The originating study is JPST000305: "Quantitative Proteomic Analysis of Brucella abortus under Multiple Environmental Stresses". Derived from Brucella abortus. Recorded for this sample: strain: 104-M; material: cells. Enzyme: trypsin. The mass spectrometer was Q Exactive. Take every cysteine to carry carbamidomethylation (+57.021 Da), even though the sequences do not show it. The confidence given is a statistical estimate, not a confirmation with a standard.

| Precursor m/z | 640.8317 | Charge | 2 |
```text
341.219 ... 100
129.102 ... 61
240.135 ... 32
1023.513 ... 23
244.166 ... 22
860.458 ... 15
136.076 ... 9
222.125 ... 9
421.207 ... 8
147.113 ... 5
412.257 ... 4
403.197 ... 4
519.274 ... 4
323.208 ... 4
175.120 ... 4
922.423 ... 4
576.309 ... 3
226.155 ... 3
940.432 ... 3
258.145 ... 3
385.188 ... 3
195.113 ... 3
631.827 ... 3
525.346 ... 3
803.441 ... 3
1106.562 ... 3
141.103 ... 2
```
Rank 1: EKYGYDLAPPK
Reliability: 99%
Chemical formula: C60H89N13O18
Calculated mass: 1279.6449 Da
Precursor mass error: +3.1 ppm
Protein match: Sugar ABC transporter, periplasmic sugar-binding protein (BruAb1_0230, Q57FE7)
Ion assignments: y3 (341.219), y1-H2O (129.102), b2-H2O (240.135), y9 (1023.513), y2 (244.166), y8 (860.458), imm. Y (136.076), b3 (421.207), y1 (147.113), y4 (412.257), b3-H2O (403.197), y3-H2O (323.208), b8-H2O (922.423), y10^2 (576.309), y2-H2O (226.155), b8 (940.432), b2 (258.145), int. PP (195.113), precursor-H2O^2 (631.827), y5 (525.346), y7 (803.441)